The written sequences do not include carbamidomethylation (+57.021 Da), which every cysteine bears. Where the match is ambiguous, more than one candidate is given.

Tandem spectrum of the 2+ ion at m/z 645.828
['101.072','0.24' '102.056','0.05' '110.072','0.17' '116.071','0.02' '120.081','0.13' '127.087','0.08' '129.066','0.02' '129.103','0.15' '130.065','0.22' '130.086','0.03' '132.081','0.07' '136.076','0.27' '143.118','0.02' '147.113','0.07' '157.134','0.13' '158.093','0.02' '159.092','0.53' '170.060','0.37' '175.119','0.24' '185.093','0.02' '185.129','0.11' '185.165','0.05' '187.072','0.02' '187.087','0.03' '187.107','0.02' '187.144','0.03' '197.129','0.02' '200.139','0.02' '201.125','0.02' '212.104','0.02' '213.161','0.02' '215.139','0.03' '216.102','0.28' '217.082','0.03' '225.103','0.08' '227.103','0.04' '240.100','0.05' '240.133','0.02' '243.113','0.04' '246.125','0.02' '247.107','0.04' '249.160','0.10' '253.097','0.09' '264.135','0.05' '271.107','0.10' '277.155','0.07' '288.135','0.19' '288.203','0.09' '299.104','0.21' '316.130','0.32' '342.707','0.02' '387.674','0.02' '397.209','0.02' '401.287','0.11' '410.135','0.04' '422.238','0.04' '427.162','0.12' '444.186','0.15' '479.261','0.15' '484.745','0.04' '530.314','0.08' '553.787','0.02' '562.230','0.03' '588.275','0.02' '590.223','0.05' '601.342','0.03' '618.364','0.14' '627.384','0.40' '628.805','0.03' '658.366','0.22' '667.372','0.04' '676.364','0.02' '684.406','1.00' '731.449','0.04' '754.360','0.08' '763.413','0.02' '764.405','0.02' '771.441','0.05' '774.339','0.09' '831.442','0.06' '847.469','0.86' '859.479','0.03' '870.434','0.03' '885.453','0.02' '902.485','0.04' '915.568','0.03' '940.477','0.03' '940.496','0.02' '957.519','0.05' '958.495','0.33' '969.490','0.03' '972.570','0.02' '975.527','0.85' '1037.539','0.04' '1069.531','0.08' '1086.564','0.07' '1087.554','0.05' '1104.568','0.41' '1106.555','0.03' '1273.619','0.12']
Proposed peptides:
* WEQYGPELLR (almost certain, 99%)
Chemical formula: C60H87N15O17
Monoisotopic mass: 1289.6404 Da
Peaks accounted for: 175.119 is y1 | 288.203 is y2 | 401.287 is y3 | 627.384 is y5 | 684.406 is y6 | 342.707 is y6^2 | 847.469 is y7 | 975.527 is y8 | 1104.568 is y9 | 316.130 is b2 | 444.186 is b3 | 158.093 is y1-NH3 | 667.372 is y6-NH3 | 957.519 is y8-H2O | 958.495 is y8-NH3 | 479.261 is y8-H2O^2 | 1086.564 is y9-H2O | 427.162 is b3-NH3 | 590.223 is b4-NH3 | 288.135 is a2 | 227.103 is int. PE | 397.209 is int. GPEL | 101.072 is Q immonium | 102.056 is E immonium | 136.076 is Y immonium | 159.092 is W immonium

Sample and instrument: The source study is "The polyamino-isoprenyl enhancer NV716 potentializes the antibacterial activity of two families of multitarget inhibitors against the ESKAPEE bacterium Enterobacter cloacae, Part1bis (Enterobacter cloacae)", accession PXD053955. Organism: Enterobacter cloacae. Sample conditions: strain: ATCC 23355; material: cell lysate; extract: streptavidin enrichment of click-labelled proteins. The digesting enzyme was trypsin. Recorded on Q Exactive Plus. Where isotope peaks gave a fragment's charge, it was converted to its singly charged m/z.